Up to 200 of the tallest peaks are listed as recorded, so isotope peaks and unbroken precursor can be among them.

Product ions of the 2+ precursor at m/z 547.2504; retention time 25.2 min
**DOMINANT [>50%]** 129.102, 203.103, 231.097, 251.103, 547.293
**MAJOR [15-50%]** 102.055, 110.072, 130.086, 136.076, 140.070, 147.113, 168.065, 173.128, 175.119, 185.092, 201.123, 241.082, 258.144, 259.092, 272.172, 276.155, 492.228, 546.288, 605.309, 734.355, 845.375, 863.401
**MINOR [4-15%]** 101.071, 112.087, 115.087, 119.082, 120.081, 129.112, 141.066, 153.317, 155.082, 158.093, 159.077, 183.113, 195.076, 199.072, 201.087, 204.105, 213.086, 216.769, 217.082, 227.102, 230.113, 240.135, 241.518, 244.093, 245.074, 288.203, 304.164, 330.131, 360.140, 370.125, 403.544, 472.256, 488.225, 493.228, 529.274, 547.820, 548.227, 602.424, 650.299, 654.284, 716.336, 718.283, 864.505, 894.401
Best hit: TEEELSEEK
Reliability: almost certain, 99%
Theoretical neutral mass: 1092.4823 Da; Mass error: +3.6 ppm; Matched intensity: 39%; Protein match: [F-actin]-monooxygenase MICAL3 (MICAL3, Q7RTP6); Precursor neutral mass: 1092.486 Da; Residues whose order the peaks leave open: T1-E2, S6-E7
Peaks accounted for: a2 203.103; y1-H2O 129.102; b2 231.097; y7 863.401; y4 492.228; y1 147.113; imm(E) 102.055; y5 605.309; y2-H2O 258.144; y1-NH3 130.086; y2 276.155; y6 734.355; b2-H2O 213.086; b3 360.140; y4 isotope 493.228; a2 isotope 204.105

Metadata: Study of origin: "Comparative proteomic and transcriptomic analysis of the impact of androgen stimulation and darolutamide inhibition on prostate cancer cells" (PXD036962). Sampled organism(s): Homo sapiens. Experimental condition: strain: VCaP; material: prostate cancer cell line. The protein sample was treated with trypsin for digestion. MS2 spectra: HCD, acquired on Q Exactive Plus.